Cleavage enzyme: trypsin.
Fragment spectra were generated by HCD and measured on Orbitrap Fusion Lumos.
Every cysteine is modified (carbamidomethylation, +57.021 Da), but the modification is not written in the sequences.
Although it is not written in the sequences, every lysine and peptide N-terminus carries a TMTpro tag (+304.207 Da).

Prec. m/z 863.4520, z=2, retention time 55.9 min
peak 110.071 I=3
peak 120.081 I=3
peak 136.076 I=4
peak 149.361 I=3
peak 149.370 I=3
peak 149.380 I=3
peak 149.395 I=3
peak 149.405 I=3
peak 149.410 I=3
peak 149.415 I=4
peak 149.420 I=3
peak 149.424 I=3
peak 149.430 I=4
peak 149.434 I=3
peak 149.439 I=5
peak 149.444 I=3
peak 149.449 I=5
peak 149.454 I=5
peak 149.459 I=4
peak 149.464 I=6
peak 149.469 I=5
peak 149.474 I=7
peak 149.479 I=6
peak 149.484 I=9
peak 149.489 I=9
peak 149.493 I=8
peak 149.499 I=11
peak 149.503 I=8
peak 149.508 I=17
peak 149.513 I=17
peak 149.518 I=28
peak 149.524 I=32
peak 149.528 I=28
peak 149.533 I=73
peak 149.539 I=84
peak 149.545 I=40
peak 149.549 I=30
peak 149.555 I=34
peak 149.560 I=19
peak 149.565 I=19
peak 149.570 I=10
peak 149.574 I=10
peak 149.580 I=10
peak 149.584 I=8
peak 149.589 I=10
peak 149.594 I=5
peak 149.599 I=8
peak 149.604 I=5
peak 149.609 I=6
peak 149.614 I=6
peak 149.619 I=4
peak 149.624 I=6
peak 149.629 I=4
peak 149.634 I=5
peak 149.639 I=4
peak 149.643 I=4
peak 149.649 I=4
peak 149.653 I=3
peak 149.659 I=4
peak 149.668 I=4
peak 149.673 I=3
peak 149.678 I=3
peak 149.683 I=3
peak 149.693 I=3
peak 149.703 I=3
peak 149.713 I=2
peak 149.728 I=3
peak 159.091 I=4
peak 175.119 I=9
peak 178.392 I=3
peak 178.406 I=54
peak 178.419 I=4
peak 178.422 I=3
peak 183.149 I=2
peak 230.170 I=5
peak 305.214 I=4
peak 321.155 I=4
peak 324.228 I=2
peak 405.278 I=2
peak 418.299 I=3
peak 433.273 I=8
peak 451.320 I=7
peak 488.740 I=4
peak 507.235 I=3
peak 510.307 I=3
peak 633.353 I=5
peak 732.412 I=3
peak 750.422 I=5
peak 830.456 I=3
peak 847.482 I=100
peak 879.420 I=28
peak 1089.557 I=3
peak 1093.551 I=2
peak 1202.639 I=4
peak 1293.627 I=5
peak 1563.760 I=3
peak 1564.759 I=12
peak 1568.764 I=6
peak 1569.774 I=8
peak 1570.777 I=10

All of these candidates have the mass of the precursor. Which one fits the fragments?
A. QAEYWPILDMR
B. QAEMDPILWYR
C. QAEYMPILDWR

QAEMDPILWYR, listed as B. Matches among the b and y ions: 5 for A, 10 for B and 5 for C.

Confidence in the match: 0.99
Peak assignments: 136.076 immonium Y; 159.091 immonium W; 175.119 y1; 305.214 cleaved tag; 321.155 y2-NH3; 405.278 a1; 433.273 b1; 507.235 y3-NH3; 633.353 b3; 750.422 y5; 830.456 y6-NH3; 847.482 y6; 879.420 b5; 1089.557 b7; 1093.551 y8; 1202.639 b8; 1293.627 y10